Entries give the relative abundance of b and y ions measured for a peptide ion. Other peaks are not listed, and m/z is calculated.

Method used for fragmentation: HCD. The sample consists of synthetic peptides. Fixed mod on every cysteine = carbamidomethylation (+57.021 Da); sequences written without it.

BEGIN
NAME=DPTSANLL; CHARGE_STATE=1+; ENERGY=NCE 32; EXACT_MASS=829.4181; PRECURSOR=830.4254
- (213.087 244) (b2)
- (314.135 453) (b3)
- (401.167 139) (b4)
- (472.204 360) (b5)
- (586.247 999) (b6)
- (699.331 697) (b7)
END

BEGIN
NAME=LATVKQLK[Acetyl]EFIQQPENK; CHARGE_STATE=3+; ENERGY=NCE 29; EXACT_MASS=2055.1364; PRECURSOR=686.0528
- (147.113 50) (y1)
- (185.128 240) (b2)
- (244.129 30) (y4^2)
- (261.156 220) (y2)
- (286.176 110) (b3)
- (372.188 50) (y6^2)
- (385.245 30) (b4)
- (462.797 110) (b8^2)
- (487.251 999) (y4)
- (502.264 30) (y8^2)
- (527.319 360) (b9^2)
- (600.853 120) (b10^2)
- (615.310 240) (y5)
- (641.398 40) (b6)
- (743.368 599) (y6)
- (754.482 170) (b7)
- (785.454 40) (b13^2)
- (836.457 190) (y13^2)
- (856.452 430) (y7)
- (885.991 120) (y14^2)
- (924.588 130) (b8)
- (936.515 539) (y15^2)
- (972.033 180) (y16^2)
- (1003.521 350) (y8)
- (1053.630 310) (b9)
- (1132.563 310) (y9)
- (1200.699 260) (b10)
- (1313.783 40) (b11)
END

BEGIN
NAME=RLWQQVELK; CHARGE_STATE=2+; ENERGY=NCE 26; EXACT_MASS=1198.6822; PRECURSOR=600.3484
- (147.113 270) (y1)
- (260.197 569) (y2)
- (270.192 20) (b2)
- (292.669 10) (b4^2)
- (356.698 60) (b5^2)
- (389.239 90) (y3)
- (406.232 70) (b6^2)
- (456.272 30) (b3)
- (470.754 100) (b7^2)
- (488.308 30) (y4)
- (584.330 60) (b4)
- (712.389 150) (b5)
- (811.457 200) (b6)
- (940.500 999) (b7)
- (1043.588 20) (y8)
- (1053.584 430) (b8)
END

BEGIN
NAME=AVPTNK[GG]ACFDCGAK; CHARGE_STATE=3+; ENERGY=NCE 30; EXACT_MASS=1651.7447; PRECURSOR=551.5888
- (147.113 50) (y1)
- (171.113 220) (b2)
- (218.150 20) (y2)
- (275.171 50) (y3)
- (349.152 30) (y6^2)
- (429.168 50) (y7^2)
- (435.202 180) (y4)
- (550.229 170) (y5)
- (585.755 60) (y9^2)
- (642.777 100) (y10^2)
- (689.798 20) (b11^2)
- (693.300 80) (y11^2)
- (697.297 280) (y6)
- (741.827 999) (y12^2)
- (857.328 300) (y7)
- (928.365 180) (y8)
- (1170.503 30) (y9)
- (1284.546 30) (y10)
- (1385.594 10) (y11)
END

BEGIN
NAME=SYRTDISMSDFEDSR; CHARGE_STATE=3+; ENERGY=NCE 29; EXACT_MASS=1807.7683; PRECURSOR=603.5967
- (175.119 30) (y1)
- (262.151 370) (y2)
- (312.143 30) (b5^2)
- (327.148 100) (y5^2)
- (377.178 200) (y3)
- (407.204 20) (b3)
- (412.201 90) (b7^2)
- (428.178 40) (y7^2)
- (477.721 40) (b8^2)
- (493.698 40) (y8^2)
- (506.221 420) (y4)
- (521.237 40) (b9^2)
- (578.751 20) (b10^2)
- (623.278 340) (b5)
- (653.289 629) (y5)
- (736.362 380) (b6)
- (768.316 569) (y6)
- (779.844 30) (y13^2)
- (823.394 779) (b7)
- (855.348 999) (y7)
- (954.435 280) (b8)
- (986.388 210) (y8)
- (1041.467 60) (b9)
- (1073.420 90) (y9)
- (1156.494 210) (b10)
END

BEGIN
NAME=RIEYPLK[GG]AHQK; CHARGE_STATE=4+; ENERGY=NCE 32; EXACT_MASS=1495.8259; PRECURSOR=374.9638
- (147.113 90) (y1)
- (270.192 190) (b2)
- (275.171 60) (y2)
- (312.519 30) (y7^3)
- (363.206 40) (y5^2)
- (399.235 999) (b3)
- (412.230 90) (y3)
- (419.748 50) (y6^2)
- (468.275 250) (y7^2)
- (483.267 150) (y4)
- (549.806 10) (y8^2)
- (562.298 170) (b4)
- (725.405 160) (y5)
- (838.489 110) (y6)
END

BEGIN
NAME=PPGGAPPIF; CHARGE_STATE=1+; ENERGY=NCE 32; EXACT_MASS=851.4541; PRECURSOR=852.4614
- (195.113 30) (b2)
- (252.134 20) (b3)
- (309.156 50) (b4)
- (376.223 90) (y3)
- (380.193 300) (b5)
- (473.276 999) (y4)
- (477.246 100) (b6)
- (544.313 10) (y5)
- (687.382 80) (b8)
- (755.409 90) (y8)
END

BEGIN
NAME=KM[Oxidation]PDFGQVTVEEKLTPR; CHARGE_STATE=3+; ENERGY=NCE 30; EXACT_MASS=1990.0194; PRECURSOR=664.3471
- (175.119 80) (y1)
- (272.172 100) (y2)
- (276.138 210) (b2)
- (307.703 20) (y5^2)
- (346.657 20) (b6^2)
- (372.224 20) (y6^2)
- (373.219 130) (y3)
- (410.687 30) (b7^2)
- (436.745 20) (y7^2)
- (486.303 170) (y4)
- (510.745 70) (b9^2)
- (536.803 70) (y9^2)
- (586.338 30) (y10^2)
- (614.398 100) (y5)
- (678.878 40) (y12^2)
- (743.441 140) (y6)
- (752.412 150) (y13^2)
- (809.925 30) (y14^2)
- (820.366 130) (b7)
- (858.452 999) (y15^2)
- (872.484 270) (y7)
- (919.434 40) (b8)
- (931.969 70) (y16^2)
- (971.552 170) (y8)
- (1020.482 30) (b9)
- (1072.600 270) (y9)
- (1171.668 80) (y10)
END

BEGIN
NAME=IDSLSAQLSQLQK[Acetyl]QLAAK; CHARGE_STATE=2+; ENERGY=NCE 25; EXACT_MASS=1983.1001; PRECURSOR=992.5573
- (147.113 60) (y1)
- (218.150 190) (y2)
- (229.118 30) (b2)
- (289.187 260) (y3)
- (316.150 120) (b3)
- (402.271 180) (y4)
- (429.234 50) (b4)
- (516.266 60) (b5)
- (530.330 180) (y5)
- (587.304 90) (b6)
- (699.409 40) (y12^2)
- (700.435 220) (y6)
- (715.362 240) (b7)
- (734.928 40) (y13^2)
- (778.444 70) (y14^2)
- (791.925 20) (b14^2)
- (834.986 40) (y15^2)
- (878.502 90) (y16^2)
- (883.986 30) (b16^2)
- (915.478 50) (b9)
- (919.505 20) (b17^2)
- (941.578 280) (y8)
- (1043.537 80) (b10)
- (1069.636 220) (y9)
- (1156.668 999) (y10)
- (1269.753 460) (y11)
- (1284.679 50) (b12)
- (1397.811 300) (y12)
- (1454.785 50) (b13)
- (1468.848 180) (y13)
- (1555.880 180) (y14)
- (1582.844 30) (b14)
- (1695.928 50) (b15)
- (1766.965 20) (b16)
END

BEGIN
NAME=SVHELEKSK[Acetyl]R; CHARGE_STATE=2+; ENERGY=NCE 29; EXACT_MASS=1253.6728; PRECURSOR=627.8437
- (175.119 30) (y1)
- (187.108 10) (b2)
- (324.167 170) (b3)
- (432.257 90) (y3)
- (453.209 150) (b4)
- (466.264 10) (y7^2)
- (534.793 999) (y8^2)
- (560.352 110) (y4)
- (566.293 80) (b5)
- (584.328 30) (y9^2)
- (689.394 170) (y5)
- (695.336 50) (b6)
- (802.478 240) (y6)
- (931.521 280) (y7)
- (1068.580 70) (y8)
END

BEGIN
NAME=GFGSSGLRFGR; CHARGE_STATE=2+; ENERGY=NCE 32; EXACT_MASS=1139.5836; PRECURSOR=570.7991
- (175.119 571) (y1)
- (205.097 999) (b2)
- (232.140 157) (y2)
- (262.119 471) (b3)
- (324.701 29) (y5^2)
- (349.151 100) (b4)
- (353.211 114) (y6^2)
- (379.209 585) (y3)
- (396.727 157) (y7^2)
- (440.243 214) (y8^2)
- (468.754 385) (y9^2)
- (535.310 57) (y4)
- (542.288 342) (y10^2)
- (606.288 43) (b7)
- (648.394 43) (y5)
- (705.415 86) (y6)
- (762.389 257) (b8)
- (792.448 86) (y7)
- (879.480 57) (y8)
- (909.458 71) (b9)
- (936.501 171) (y9)
- (966.479 342) (b10)
END